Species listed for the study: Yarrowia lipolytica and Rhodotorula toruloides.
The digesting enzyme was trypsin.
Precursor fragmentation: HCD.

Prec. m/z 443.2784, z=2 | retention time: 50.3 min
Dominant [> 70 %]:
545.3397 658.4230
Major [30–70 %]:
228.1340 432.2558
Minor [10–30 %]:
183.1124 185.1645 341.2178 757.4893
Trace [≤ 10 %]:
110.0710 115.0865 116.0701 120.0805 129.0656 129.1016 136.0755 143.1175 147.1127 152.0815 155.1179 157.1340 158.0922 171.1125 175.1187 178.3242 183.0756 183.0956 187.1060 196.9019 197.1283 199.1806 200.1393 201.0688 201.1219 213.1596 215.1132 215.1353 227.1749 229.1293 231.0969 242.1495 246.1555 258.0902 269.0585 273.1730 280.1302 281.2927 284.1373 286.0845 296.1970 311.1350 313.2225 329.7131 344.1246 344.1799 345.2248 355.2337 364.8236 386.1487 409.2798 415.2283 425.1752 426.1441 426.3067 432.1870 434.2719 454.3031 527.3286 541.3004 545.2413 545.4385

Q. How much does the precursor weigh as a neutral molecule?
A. It comes to 884.542 Da, via (m/z − 1.00728) × 2.

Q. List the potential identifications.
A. GAVLLSVAR
Conf.: high
Next best: none

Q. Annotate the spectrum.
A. y5 (545.34); y6 (658.42); y4 (432.26); b3 (228.13); LS-H2O internal (183.11); b4 (341.22); VL-CO internal (185.16); y7 (757.49); VL internal (213.16); y1 (175.12); y1-NH3 (158.09); y3 (345.22); a4 (313.22); LL-CO internal (199.18); y2 (246.16); a5 (426.31); b2 (129.07); y2-NH3 (229.13); LL internal (227.17); a3 (200.14); AV-CO internal (143.12); y5-H2O (527.33); y6 2+ (329.71); AV internal (171.11); b5 (454.30); precursor-H2O 2+ (434.27); LS internal (201.12); y4-NH3 (415.23); SV internal (187.11); y5 2+ (273.17)

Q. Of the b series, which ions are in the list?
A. b2, b3, b4 and b5.

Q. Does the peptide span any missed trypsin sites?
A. None were missed.